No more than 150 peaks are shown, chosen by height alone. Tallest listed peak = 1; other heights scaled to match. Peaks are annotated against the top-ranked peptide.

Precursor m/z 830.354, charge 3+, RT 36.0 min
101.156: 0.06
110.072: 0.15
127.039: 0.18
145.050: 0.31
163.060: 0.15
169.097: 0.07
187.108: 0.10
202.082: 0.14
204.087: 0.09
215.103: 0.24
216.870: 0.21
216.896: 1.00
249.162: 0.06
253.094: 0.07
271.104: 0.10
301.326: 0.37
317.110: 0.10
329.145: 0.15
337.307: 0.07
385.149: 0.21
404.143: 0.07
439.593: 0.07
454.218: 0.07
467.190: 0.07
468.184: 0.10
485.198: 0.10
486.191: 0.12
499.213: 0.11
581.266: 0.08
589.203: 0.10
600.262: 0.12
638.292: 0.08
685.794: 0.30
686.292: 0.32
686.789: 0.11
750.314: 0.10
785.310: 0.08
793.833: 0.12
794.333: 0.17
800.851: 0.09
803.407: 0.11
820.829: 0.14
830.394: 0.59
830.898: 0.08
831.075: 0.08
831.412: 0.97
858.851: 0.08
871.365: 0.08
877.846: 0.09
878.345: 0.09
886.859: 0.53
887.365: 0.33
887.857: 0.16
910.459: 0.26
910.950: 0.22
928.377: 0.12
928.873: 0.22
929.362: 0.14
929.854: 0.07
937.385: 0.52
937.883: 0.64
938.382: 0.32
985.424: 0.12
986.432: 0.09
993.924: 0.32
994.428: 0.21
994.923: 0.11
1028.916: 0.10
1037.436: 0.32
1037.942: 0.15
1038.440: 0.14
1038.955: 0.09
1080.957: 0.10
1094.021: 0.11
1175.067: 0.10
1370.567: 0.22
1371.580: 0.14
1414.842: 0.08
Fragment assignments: 385.149 = y3 +HDN, 486.191 = y4 +T, 589.203 = y5 +C, 1370.567 = y12, 685.794 = y12(2+), 750.314 = y13(2+) +E, 793.833 = y14(2+) +S, 886.859 = y16(2+) +GE, 937.385 = y17(2+) +T, 993.924 = y18(2+) +L, 1037.436 = y19(2+) +S, 1080.957 = y20(2+) +S, 215.103 = b2 +VD, 329.145 = b3 +N, 468.184 = y4-H2O, 785.310 = y14-NH3(2+), 877.846 = y16-H2O(2+), 928.377 = y17-H2O(2+), 928.873 = y17-NH3(2+), 985.424 = y18-NH3(2+), 1028.916 = y19-NH3(2+), 485.198 = b5-H2O, 187.108 = a2, 202.082 = internal NS, 253.094 = internal HD, 317.110 = internal DNS, 404.143 = internal DNSS, 110.072 = immonium H, 686.292 = y12(2+) isotope, 686.789 = y12(2+) 2nd isotope, 794.333 = y14(2+) isotope, 878.345 = y16-H2O(2+) isotope, 887.365 = y16(2+) isotope, 937.883 = y17(2+) isotope, 938.382 = y17(2+) 2nd isotope, 994.428 = y18(2+) isotope, 994.923 = y18(2+) 2nd isotope, 1037.942 = y19(2+) isotope, 1038.440 = y19(2+) 2nd isotope, 1371.580 = y12 isotope
Best hit: VDNSSLTGESEPQTRSPDCTHDN (99%)
Theoretical neutral mass: 2488.0408 Da
Backbone bonds with an ion: 12 of 22
Protein's organism: Mus musculus
Residues the ladder does not order: V1-D2, G8-E9, P12-D18, H21-N23

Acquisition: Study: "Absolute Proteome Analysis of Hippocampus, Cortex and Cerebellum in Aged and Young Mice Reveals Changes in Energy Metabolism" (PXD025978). Species: Mus musculus. Experimental condition: strain: C57BL/10J; extract: SDS lysate, MED FASP LysC and trypsin digest. The proteins were cleaved with trypsin. Fragmentation was carried out by HCD, with Q Exactive HF as the instrument.